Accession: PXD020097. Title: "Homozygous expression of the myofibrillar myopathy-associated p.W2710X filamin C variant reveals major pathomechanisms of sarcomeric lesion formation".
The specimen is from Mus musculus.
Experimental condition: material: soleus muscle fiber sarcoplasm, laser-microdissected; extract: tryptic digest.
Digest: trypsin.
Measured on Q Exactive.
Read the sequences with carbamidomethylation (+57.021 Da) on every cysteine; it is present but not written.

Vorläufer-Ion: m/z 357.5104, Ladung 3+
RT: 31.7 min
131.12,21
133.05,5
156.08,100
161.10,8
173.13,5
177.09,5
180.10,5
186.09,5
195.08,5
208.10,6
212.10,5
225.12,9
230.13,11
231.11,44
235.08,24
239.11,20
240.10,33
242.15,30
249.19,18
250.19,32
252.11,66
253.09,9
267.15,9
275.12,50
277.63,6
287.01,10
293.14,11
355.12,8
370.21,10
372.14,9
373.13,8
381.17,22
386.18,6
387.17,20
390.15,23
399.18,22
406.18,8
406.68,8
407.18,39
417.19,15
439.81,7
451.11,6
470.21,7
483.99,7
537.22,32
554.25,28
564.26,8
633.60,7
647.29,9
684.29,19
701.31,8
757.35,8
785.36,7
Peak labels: 156.08 is y1 +H | 293.14 is y2 +H | 407.18 is y3 +N | 554.25 is y4 +F | 277.63 is y4 2+ | 701.31 is y5 +F | 242.15 is b2 +LQ | 370.21 is b3 +Q | 275.12 is y2-H2O | 390.15 is y3-NH3 | 537.22 is y4-NH3 | 684.29 is y5-NH3 | 406.68 is y6-NH3 2+ | 225.12 is b2-NH3 | 399.18 is internal FNH
Top hit: LQQFFNHH
Posterior probability: 0.99
Precursor error: +0.0 ppm
Backbone bonds with an ion: 6 of 7
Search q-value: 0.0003
Neutral mass: 1069.509 Da
Cleavage: one end was not made by the enzyme